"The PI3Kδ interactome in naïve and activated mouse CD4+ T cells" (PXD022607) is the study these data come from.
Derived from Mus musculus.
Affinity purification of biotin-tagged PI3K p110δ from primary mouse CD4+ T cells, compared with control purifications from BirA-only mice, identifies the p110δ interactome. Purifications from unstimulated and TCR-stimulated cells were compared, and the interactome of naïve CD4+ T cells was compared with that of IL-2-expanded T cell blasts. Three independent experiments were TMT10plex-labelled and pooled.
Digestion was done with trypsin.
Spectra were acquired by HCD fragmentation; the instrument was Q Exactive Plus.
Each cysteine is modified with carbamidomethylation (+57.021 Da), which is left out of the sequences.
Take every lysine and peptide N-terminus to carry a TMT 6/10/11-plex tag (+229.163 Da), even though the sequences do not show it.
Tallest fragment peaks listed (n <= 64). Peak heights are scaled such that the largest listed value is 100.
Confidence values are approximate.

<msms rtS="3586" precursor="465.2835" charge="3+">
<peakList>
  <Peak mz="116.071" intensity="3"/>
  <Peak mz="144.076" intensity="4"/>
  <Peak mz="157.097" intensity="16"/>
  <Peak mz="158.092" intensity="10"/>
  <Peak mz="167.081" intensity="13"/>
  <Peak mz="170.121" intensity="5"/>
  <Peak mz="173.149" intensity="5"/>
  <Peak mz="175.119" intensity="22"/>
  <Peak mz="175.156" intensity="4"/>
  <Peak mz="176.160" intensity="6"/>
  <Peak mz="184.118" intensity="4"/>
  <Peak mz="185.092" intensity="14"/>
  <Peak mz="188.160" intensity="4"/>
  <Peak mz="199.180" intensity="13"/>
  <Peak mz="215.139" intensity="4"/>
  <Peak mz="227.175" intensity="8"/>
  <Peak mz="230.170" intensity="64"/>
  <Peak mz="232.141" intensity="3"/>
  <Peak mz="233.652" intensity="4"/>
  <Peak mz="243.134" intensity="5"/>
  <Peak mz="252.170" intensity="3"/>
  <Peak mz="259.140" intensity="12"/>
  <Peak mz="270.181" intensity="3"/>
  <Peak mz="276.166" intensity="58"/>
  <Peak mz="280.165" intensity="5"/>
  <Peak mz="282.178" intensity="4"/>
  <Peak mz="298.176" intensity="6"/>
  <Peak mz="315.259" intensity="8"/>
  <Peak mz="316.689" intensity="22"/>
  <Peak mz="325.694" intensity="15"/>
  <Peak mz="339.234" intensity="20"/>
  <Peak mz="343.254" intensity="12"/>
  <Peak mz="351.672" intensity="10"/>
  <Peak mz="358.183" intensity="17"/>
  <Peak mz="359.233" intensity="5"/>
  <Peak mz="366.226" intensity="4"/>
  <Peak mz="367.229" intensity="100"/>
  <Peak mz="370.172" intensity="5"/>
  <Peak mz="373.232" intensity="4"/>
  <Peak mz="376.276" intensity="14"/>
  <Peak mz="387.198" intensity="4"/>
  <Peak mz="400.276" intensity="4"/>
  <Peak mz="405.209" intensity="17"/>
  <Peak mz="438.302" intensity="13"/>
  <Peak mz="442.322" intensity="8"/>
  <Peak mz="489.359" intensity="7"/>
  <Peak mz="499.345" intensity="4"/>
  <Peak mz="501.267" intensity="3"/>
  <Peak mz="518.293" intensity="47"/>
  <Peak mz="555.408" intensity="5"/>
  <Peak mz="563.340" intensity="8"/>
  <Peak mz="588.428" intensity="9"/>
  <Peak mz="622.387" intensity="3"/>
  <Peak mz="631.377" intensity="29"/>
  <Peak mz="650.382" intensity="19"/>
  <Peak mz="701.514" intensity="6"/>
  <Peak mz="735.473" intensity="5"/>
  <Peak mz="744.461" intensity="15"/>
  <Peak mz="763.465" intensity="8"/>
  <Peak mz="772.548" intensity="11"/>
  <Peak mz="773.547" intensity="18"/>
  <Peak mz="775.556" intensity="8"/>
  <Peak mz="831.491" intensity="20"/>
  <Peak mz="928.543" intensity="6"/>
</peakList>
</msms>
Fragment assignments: y1 175.119, y2 276.166, y3 405.209, y4 518.293, y5 631.377, y6 744.461, y7 831.491, y8 928.543, b1 367.229, b1²⁺ 184.118, b2²⁺ 233.652, b3²⁺ 282.178, b4 650.382, b4²⁺ 325.694, b5 763.465, y1-NH3 158.092, y2-NH3 259.140, y3-H2O 387.198, y4-NH3 501.267, b4-H2O²⁺ 316.689, b5-H2O²⁺ 373.232, a1 339.234, a2 438.302, a4 622.387, a5 735.473, int PS-CO 157.097, int PS-H2O 167.081, int PS 185.092, int LI-CO 199.180, int LE-CO 215.139, int LI 227.175, int LE 243.134, int PSL-H2O 280.165, int PSL 298.176, tag ion 230.170
ID: HVPSLILETR 99%
Mods: only the fixed ones; Monoisotopic mass: 1392.8292 Da; Intensity explained: 75%; Backbone bonds with an ion: 9 of 9; Protein: Acetoacetyl-CoA synthetase (Aacs, Q9D2R0); Protein's organism: Mus musculus